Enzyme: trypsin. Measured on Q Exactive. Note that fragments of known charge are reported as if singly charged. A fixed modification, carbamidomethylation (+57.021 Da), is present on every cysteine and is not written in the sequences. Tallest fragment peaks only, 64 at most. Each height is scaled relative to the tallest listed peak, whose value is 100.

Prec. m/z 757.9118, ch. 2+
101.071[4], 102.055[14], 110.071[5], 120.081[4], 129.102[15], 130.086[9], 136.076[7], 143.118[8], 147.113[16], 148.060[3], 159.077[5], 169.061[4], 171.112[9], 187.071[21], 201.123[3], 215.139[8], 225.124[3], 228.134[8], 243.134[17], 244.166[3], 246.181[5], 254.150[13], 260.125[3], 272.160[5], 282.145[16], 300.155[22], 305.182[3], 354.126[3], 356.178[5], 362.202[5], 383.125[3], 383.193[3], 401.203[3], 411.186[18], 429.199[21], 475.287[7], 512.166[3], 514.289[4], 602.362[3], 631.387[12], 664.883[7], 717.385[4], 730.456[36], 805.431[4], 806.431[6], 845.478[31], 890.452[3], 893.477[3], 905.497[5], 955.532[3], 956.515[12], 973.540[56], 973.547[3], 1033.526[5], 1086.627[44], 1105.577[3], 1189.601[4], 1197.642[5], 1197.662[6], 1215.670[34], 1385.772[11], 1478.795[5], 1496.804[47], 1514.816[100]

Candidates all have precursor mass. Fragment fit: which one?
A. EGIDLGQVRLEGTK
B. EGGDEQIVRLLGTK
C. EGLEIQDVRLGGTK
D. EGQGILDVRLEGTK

Choice C, EGLEIQDVRLGGTK. Looking at matched b and y ions, we get 7 for A, 5 for B, 15 for C and 5 for D.

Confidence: 99%
Peaks accounted for:
ion	m/z
Q immonium	101.071
a1	102.055
y1-18	129.102
y1-17	130.086
internal-GL-28	143.118
y1	147.113
a2	159.077
b2-18	169.061
internal-GL	171.112
b2	187.071
internal-LE-28	215.139
internal-LE-18	225.124
internal-LGG	228.134
internal-LE	243.134
a3	272.160
b3-18	282.145
b3	300.155
y3	305.182
y4	362.202
a4	401.203
b4-18	411.186
b4	429.199
y5	475.287
y6	631.387
y12^2	664.883
y7	730.456
y8	845.478
y9-18	955.532
y9-17	956.515
y9	973.540
y10	1086.627
y11-18	1197.662
y11	1215.670
y13	1385.772
prec	1514.816